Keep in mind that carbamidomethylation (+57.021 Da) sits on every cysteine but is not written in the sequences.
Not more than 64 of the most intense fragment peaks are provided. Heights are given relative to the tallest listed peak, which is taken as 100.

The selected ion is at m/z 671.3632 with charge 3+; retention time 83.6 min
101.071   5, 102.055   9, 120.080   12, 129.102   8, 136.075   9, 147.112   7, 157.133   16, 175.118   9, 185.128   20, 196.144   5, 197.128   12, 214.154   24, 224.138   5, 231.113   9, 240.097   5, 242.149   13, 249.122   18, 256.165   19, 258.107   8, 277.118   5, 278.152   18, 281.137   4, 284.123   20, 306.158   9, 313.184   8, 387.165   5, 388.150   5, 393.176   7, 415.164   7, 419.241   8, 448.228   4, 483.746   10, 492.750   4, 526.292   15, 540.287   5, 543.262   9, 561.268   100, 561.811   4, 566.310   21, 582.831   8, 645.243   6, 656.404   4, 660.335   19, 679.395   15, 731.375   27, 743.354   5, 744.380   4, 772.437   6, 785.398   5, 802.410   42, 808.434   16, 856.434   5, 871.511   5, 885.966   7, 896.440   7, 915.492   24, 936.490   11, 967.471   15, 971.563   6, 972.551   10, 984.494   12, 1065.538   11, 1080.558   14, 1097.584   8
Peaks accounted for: y1 (147.11) | y2 (278.15) | y3 (393.18) | y5 (561.27) | y5²⁺ (281.14) | y6 (660.34) | y7 (731.38) | y8 (802.41) | y9 (915.49) | y17²⁺ (885.97) | b2 (242.15) | b3 (313.18) | b9 (984.49) | b9²⁺ (492.75) | b10 (1097.58) | y1-H2O (129.10) | y5-H2O (543.26) | b2-H2O (224.14) | b8-NH3 (896.44) | b8-H2O²⁺ (448.23) | b9-NH3 (967.47) | b9-H2O²⁺ (483.75) | b10-NH3 (1080.56) | b10-H2O²⁺ (540.29) | a1 (101.07) | a2 (214.15) | int(LA-CO) (157.13) | int(LA) (185.13) | int(VP) (197.13) | int(LAA) (256.17) | int(PAD) (284.12) | int(PADM) (415.16) | immonium E (102.06)
Suggested sequence: QLALEDKDAILAAVPADMK - very strong, 99%
Elemental formula: C88H150N22O29S | Theoretical neutral mass: 2011.0660 Da | Explained intensity: 66% | Protein match: PPIase cyclophilin-type domain-containing protein (AXG93_2884s1190, A0A176WNB5) | Protein positions: 190-208 | Taxon: Marchantia polymorpha | Specificity: one end was not made by the enzyme

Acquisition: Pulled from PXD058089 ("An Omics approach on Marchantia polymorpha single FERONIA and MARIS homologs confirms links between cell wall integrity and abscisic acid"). organism=Marchantia polymorpha. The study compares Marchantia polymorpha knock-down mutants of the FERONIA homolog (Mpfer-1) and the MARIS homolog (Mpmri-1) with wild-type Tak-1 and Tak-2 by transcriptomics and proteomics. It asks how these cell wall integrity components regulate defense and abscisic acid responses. Experimental condition: run type: fraction series; material: thallus with rhizoids; pooled conditions: Tak-1, Tak-2, Mpfer-1, Mpmri-1; extract: strong cation exchange fractionation; fraction: SCX fraction 6. Proteins were proteolysed with trypsin. MS instrument: Q Exactive Plus | fragmentation: HCD.